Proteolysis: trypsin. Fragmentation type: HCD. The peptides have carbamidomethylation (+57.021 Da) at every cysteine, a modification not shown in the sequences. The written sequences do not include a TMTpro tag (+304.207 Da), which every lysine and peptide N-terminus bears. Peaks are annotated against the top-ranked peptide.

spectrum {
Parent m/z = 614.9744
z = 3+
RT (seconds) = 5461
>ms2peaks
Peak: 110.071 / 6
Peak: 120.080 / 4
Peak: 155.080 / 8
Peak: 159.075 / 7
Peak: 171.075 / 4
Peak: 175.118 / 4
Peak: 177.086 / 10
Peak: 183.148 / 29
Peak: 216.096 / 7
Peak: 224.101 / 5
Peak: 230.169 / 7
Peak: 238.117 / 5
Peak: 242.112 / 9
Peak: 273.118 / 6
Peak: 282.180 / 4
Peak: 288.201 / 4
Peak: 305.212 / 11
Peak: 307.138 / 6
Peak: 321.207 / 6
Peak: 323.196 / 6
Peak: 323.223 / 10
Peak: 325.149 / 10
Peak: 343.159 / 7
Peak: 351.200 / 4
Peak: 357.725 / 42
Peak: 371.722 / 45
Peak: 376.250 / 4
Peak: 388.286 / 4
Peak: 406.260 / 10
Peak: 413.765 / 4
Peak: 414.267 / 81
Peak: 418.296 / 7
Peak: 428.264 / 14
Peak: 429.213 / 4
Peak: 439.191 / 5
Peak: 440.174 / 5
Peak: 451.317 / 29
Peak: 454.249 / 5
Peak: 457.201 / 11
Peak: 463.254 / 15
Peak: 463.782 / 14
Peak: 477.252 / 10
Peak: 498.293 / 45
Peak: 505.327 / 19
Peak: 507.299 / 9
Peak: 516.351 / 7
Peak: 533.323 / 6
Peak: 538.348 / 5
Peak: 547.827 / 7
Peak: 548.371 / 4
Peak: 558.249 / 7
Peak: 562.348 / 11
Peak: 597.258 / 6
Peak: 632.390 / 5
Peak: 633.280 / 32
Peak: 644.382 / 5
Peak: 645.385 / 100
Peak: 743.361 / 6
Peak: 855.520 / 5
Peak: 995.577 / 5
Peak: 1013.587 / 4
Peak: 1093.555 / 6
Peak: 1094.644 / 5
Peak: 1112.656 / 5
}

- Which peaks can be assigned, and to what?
  y2-H2O 159.075 | y2 177.086 | int. PGS-H2O 224.101 | int. PGS 242.112 | y3-H2O 273.118 | int. PIA 282.180 | tag ion 305.212 | int. PGST 343.159 | b1 406.260 | int. PGSTN 457.201 | b2 505.327 | int. PGSTNT 558.249 | b3 562.348 | y7 633.280 | b4-H3PO4 645.385 | b4 743.361 | b6-H3PO4 855.520 | b8-H3PO4 1013.587 | b8-H2O 1093.555 | b9-H3PO4 1112.656

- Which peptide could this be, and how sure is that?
  TVGT[+79.9663]PIASVPGSTNTG
Confidence: 0.99

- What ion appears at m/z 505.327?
  That's b2 at m/z 505.327, in other words the first 2 residues (TV), charge 1+.

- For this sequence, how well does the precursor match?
  Using the theoretical m/z of 614.9772, one obtains an error of -4.5 ppm.